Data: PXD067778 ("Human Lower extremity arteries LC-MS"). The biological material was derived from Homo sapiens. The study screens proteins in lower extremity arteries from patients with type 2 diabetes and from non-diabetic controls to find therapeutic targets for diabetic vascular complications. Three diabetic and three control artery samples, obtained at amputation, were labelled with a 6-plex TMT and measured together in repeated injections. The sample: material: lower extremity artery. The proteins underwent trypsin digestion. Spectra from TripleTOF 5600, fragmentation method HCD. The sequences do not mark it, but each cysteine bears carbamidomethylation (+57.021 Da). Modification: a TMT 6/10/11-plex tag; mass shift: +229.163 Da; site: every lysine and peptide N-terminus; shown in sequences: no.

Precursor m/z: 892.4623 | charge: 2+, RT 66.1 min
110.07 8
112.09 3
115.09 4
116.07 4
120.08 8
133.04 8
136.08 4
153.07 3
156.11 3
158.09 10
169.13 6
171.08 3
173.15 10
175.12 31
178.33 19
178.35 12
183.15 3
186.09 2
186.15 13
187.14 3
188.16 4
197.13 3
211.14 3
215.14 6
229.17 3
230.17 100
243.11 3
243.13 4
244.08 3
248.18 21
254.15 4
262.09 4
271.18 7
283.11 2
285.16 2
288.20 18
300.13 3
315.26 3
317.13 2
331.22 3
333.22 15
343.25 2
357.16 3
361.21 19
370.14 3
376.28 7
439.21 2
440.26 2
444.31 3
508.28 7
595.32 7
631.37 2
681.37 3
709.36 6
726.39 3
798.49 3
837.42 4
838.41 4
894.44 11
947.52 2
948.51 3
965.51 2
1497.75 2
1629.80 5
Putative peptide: MFSNQGVCTLEIR - probable
Precursor mass error: +7.9 ppm | Backbone bonds with an ion: 9 of 12 | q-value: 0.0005 | Organism: Homo sapiens | Observed mass: 1782.910 Da | Order taken from the database: V7-C8, T9-E11
Annotation:
Imm-R-NH3	112.09
Imm-F	120.08
Imm-C(cam)	133.04
y1-NH3	158.09
y1	175.12
cleaved tag	230.17
y2-NH3	271.18
QGV internal	285.16
y2	288.20
NQG internal	300.13
GVC internal	317.13
a1	333.22
b1	361.21
b2	508.28
b3	595.32
y5	631.37
a4	681.37
b4	709.36
b5	837.42
b6	894.44
y8	947.52